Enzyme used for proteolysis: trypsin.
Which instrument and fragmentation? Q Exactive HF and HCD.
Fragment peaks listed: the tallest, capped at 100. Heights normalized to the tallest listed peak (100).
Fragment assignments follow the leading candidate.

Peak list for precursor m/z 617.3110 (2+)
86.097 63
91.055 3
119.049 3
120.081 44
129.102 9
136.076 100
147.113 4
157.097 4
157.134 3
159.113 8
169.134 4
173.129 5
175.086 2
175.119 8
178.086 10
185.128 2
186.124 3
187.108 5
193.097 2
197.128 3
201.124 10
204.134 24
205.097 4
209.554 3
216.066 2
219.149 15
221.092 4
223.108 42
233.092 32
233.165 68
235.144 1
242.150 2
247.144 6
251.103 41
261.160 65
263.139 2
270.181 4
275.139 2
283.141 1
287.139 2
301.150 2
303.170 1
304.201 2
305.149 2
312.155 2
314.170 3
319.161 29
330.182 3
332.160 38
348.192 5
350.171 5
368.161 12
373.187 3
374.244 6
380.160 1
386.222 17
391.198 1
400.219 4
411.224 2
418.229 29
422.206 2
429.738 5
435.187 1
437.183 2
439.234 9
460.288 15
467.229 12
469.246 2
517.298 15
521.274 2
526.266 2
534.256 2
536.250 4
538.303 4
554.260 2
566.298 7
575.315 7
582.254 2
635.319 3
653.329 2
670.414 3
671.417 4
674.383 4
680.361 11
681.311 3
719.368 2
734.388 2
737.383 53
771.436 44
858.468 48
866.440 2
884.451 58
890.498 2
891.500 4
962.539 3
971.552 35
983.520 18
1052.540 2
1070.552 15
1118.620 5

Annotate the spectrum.
147.11 y1 +K, 204.13 y2 +G, 319.16 y3 +D, 418.23 y4 +V, 517.30 y5 +V, 680.36 y6 +Y, 737.38 y7 +G, 884.45 y8 +F, 983.52 y9 +V, 1070.55 y10 +S, 251.10 b2 +YS, 350.17 b3 +V, 554.26 b5 +FG, 129.10 y1-H2O, 186.12 y2-H2O, 187.11 y2-NH3, 301.15 y3-H2O, 400.22 y4-H2O, 719.37 y7-H2O, 866.44 y8-H2O, 1052.54 y10-H2O, 233.09 b2-H2O, 332.16 b3-H2O, 536.25 b5-H2O, 223.11 a2, 526.27 a5, 193.10 internal GY-CO, 205.10 internal FG, 219.15 internal VF-CO, 221.09 internal GY, 235.14 internal YV-CO, 247.14 internal VF, 263.14 internal YV, 314.17 internal VVD, 368.16 internal FGY, 391.20 internal SVFG, 467.23 internal VFGY, 120.08 immonium F, 136.08 immonium Y

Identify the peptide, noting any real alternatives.
YSVFGYVVDGK
P(correct): 99%
Another precursor seems to contribute: IFISPVDSVVR (2+), giving 175.12 y1, 261.16 b2, 374.24 b3, 460.29 y4, 575.32 y5, 674.38 y6, 771.44 y7, 858.47 y8, 971.55 y9, 1118.62 y10